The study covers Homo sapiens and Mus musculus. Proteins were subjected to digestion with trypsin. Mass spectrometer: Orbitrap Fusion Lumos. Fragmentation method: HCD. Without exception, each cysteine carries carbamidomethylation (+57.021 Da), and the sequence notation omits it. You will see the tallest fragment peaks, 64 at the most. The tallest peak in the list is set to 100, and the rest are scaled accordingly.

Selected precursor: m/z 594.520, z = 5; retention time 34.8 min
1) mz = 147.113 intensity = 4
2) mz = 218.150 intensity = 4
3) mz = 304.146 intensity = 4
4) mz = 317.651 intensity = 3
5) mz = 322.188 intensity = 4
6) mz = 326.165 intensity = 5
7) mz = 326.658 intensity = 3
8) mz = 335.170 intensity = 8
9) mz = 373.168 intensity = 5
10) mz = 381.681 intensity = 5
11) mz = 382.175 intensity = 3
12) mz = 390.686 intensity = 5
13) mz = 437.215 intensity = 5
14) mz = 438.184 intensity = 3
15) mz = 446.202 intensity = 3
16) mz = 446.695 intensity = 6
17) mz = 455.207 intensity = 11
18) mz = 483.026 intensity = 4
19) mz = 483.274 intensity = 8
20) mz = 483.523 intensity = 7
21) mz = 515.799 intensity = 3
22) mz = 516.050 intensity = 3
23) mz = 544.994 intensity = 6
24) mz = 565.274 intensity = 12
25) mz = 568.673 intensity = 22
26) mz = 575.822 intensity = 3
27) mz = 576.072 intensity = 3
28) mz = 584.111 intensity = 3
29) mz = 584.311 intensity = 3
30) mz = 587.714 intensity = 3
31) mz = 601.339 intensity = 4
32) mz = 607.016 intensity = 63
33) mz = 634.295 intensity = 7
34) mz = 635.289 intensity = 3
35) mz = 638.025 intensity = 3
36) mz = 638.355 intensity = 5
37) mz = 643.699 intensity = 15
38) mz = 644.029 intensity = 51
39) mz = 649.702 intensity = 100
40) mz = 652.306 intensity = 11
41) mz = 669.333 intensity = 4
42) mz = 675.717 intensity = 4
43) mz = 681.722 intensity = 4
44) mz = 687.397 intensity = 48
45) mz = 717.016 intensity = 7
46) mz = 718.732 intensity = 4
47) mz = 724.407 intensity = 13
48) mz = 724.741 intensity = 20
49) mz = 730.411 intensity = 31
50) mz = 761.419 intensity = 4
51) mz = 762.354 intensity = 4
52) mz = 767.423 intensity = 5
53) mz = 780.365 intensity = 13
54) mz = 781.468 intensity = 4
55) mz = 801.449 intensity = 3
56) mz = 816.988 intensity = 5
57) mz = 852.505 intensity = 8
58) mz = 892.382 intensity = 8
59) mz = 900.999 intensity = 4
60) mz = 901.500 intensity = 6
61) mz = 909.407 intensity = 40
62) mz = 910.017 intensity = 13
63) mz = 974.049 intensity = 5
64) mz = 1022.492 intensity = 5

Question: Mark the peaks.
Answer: 147.113 = y1 +K, 218.150 = y2 +A, 781.468 = y13++, 816.988 = y14++ +A, 544.994 = y14+++, 852.505 = y15++ +A, 568.673 = y15+++, 910.017 = y16++ +D, 607.016 = y16+++, 974.049 = y17++ +Q, 649.702 = y17+++, 687.397 = y18+++ +L, 730.411 = y19+++ +E, 322.188 = b3 +ALH, 437.215 = b4 +D, 565.274 = b5 +Q, 652.306 = b6 +S, 326.658 = b6++, 780.365 = b7 +Q, 390.686 = b7++, 909.407 = b8 +E, 455.207 = b8++, 1022.492 = b9 +L, 901.500 = y16-NH3++, 634.295 = b6-H2O, 317.651 = b6-H2O++, 762.354 = b7-H2O, 381.681 = b7-H2O++, 382.175 = b7-NH3++, 892.382 = b8-NH3, 446.202 = b8-H2O++, 446.695 = b8-NH3++

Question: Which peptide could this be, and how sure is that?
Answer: ALHDQSQELQDAAGHRQLLLRELQAK [very strong, 99%]

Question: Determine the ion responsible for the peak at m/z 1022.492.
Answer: The peak at m/z 1022.492 is b9: the first 9 residues (ALHDQSQEL), charge 1+.

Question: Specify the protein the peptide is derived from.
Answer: HAUS augmin-like complex subunit 5 (HAUS5, O94927, Homo sapiens), residues 357 to 382.

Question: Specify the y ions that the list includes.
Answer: y1, y2, y13, y14, y15, y16, y17, y18 and y19.